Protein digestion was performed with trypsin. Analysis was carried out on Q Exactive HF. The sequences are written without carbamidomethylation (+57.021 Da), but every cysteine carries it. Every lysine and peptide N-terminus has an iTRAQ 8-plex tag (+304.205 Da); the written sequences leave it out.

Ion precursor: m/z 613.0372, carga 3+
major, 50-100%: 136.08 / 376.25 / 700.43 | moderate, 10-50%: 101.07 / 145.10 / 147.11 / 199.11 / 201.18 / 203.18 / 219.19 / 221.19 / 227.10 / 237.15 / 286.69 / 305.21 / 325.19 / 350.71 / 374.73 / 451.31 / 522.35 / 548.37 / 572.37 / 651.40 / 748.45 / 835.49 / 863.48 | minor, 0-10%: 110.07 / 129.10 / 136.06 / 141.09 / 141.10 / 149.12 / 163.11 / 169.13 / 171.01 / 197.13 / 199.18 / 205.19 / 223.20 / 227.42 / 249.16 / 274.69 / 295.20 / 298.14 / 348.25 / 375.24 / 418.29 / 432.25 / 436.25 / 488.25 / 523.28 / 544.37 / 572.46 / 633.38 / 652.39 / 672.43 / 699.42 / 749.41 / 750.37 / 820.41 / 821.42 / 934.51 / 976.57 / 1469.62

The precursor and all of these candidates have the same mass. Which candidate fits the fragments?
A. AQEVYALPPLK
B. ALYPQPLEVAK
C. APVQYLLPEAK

C: APVQYLLPEAK. Matched b and y ions by option: 2 for A, 4 for B and 11 for C.

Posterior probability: 0.99
Assignments: 136.08 -> Y immonium, 376.25 -> b1, 700.43 -> b4, 748.45 -> y4, 572.37 -> b3, 863.48 -> b5, 451.31 -> y1, 522.35 -> y2, 101.07 -> Q immonium, 374.73 -> y4++, 325.19 -> int(PVQ), 199.11 -> int(PE-CO), 227.10 -> int(PE), 305.21 -> cleaved tag, 651.40 -> y3, 835.49 -> a5, 672.43 -> a4, 976.57 -> b6, 298.14 -> int(PEA), 544.37 -> a3, 488.25 -> int(PVQY), 348.25 -> a1, 197.13 -> int(PV), 169.13 -> int(PV-CO), 633.38 -> y8++